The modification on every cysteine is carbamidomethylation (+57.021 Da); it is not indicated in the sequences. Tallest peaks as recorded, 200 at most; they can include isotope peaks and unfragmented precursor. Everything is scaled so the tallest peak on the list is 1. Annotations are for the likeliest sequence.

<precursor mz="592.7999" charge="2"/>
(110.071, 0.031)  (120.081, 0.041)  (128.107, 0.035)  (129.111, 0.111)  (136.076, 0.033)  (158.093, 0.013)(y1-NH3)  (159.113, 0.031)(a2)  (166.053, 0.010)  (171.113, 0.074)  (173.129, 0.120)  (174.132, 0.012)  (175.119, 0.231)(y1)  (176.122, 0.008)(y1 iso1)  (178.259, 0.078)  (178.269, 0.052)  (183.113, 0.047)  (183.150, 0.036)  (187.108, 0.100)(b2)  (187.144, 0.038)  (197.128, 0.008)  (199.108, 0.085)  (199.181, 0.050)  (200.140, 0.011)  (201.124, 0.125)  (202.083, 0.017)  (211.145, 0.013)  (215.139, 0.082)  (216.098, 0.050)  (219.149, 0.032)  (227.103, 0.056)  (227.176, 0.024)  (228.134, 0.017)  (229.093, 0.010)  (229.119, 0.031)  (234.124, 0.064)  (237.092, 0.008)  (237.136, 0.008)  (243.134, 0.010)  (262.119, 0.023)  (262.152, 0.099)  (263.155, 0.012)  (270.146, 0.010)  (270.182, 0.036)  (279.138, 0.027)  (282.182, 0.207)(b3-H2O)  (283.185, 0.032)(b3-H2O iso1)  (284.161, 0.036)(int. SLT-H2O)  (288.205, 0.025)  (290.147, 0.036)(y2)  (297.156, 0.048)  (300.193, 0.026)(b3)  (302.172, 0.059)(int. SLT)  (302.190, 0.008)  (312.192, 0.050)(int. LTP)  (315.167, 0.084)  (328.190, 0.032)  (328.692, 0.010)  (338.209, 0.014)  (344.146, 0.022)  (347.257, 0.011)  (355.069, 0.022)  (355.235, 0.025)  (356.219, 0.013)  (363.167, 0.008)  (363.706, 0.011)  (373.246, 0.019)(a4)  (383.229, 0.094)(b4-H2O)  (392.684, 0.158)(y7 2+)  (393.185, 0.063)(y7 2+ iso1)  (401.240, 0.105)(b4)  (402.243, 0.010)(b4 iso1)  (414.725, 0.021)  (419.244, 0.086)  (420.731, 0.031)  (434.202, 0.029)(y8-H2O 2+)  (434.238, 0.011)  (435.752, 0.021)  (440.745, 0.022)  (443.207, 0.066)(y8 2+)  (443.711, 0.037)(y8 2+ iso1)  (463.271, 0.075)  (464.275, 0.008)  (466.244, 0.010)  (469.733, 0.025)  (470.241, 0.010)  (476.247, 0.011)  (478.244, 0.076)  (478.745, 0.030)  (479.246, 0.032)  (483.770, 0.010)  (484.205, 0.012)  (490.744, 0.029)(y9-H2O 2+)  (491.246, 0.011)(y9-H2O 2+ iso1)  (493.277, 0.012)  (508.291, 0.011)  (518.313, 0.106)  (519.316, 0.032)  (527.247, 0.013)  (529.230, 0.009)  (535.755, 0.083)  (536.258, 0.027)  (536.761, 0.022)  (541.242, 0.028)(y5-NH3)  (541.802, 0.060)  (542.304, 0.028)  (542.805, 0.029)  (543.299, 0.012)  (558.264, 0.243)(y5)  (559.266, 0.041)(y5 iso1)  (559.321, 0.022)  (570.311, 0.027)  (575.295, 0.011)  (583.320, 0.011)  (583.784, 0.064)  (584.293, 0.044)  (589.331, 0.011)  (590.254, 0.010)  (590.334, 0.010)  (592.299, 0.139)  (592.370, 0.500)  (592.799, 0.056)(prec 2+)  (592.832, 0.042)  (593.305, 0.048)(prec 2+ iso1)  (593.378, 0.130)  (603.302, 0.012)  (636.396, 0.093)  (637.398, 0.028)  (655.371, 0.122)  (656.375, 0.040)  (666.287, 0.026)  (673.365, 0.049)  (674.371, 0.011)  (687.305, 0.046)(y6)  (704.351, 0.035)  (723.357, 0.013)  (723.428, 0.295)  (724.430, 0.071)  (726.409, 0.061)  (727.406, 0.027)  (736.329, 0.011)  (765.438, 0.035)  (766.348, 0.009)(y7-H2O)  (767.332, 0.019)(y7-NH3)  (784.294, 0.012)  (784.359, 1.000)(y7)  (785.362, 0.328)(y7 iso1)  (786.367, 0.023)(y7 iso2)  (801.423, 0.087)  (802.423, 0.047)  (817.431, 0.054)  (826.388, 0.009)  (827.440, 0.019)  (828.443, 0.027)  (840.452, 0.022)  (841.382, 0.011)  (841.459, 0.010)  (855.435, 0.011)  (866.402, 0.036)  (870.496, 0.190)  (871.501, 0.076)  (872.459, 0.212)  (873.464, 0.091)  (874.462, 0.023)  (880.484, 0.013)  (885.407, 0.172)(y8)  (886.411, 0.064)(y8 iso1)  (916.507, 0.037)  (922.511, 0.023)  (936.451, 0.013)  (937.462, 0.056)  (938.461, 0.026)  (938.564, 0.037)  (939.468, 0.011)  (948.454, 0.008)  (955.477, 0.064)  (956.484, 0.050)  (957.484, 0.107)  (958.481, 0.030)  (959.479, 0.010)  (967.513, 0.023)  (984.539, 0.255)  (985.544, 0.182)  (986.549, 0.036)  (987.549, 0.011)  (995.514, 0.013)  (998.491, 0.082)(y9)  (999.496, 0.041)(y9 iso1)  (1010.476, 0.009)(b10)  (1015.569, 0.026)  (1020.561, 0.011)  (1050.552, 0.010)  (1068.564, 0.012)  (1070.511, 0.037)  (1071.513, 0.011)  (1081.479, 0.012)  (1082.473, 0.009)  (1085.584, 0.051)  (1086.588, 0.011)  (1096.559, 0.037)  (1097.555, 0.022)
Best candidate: VSLTPEPNGDR (confidence 0.99)
Mass error: +1.6 ppm
Share of listed intensity explained: 34%
Order taken from the database: V1-S2, P7-G9

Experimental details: Species sampled: Rhizobium etli CFN 42. Recorded for this sample: strain: CFN42; material: free-living cells; setting: free-living culture; time: 6 h growth; medium: minimal medium with ammonium chloride and succinate. The digest was prepared with trypsin. Mass spectrometer LTQ, fragmentation HCD.